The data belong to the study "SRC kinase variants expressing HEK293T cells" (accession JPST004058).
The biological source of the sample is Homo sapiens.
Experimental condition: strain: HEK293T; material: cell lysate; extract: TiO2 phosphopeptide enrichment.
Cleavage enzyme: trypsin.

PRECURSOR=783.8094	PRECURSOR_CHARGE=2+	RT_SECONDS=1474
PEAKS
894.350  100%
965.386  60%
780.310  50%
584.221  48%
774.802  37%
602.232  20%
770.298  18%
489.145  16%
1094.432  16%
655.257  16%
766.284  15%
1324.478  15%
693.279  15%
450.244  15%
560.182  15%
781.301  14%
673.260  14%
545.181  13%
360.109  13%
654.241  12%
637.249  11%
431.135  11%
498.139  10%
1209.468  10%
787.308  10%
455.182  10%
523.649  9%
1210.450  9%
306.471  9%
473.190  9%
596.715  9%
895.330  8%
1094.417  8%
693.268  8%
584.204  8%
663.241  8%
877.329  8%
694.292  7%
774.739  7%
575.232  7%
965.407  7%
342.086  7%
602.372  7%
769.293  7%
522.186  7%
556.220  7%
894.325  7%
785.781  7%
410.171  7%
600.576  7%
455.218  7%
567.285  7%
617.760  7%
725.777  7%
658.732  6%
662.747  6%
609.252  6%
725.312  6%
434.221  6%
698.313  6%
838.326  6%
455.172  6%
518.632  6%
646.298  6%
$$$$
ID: EIDDEANSY[Phospho]FQR
Confidence in the match: 99%
PTMs: phosphorylation on Y9; Chemical formula: C63H92N17O28P; Monoisotopic mass: 1565.6035 Da; Matched intensity: 59%; Bond coverage: 8 of 11; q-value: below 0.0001; From protein: CCR4-NOT transcription complex subunit 1 (CNOT1, A5YKK6); Protein positions: 843-854; Species: Homo sapiens; Observed mass: 1565.604 Da; Residues the ladder does not order: E1-I2, F10-R12
Marked peaks:
450.244	y3+
693.279	y4+
780.310	y5+
894.350	y6+
965.386	y7+
1094.432	y8+
1209.468	y9+
1324.478	y10+
662.747	y10++
473.190	b4+
602.232	b5+
673.260	b6+
787.308	b7+
877.329	y6-NH3+
596.715	y9-NH3++
654.241	y10-NH3++
455.182	b4-H2O+
584.221	b5-H2O+
655.257	b6-H2O+
769.293	b7-H2O+
770.298	b7-NH3+
774.802	prec-H2O++